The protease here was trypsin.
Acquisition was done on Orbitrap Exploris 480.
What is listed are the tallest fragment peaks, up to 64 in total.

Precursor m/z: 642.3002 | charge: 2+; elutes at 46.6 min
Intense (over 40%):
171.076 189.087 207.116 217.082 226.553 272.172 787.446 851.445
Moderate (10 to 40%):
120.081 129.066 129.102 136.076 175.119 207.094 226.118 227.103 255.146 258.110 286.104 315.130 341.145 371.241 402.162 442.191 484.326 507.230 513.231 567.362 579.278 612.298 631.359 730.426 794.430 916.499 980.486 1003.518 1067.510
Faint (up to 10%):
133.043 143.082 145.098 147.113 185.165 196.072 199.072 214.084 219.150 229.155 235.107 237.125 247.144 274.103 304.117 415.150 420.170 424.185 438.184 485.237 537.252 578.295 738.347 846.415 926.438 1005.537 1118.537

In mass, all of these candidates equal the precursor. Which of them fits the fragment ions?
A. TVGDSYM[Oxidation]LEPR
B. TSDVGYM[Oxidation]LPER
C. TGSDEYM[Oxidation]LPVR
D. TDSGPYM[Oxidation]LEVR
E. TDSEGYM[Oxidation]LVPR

E
The b and y ion matches total 2 for A, 4 for B, 5 for C, 5 for D and 11 for E.

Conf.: almost certain
Assigned peaks:
m/z 272.172: y2+
m/z 189.087: a2+
m/z 217.082: b2+
m/z 851.445: y7+
m/z 787.446: y7-CH4SO+
m/z 1003.518: y9-CH4SO+
m/z 1067.510: y9+
m/z 175.119: y1+
m/z 371.241: y3+
m/z 484.326: y4+
m/z 631.359: y5+
m/z 136.076: Y immonium
m/z 980.486: y8+
m/z 286.104: b3-H2O+
m/z 794.430: y6+
m/z 730.426: y6-CH4SO+
m/z 567.362: y5-CH4SO+
m/z 255.146: y2-NH3+
m/z 304.117: b3+
m/z 199.072: b2-H2O+
m/z 274.103: int SEG
m/z 415.150: b4-H2O+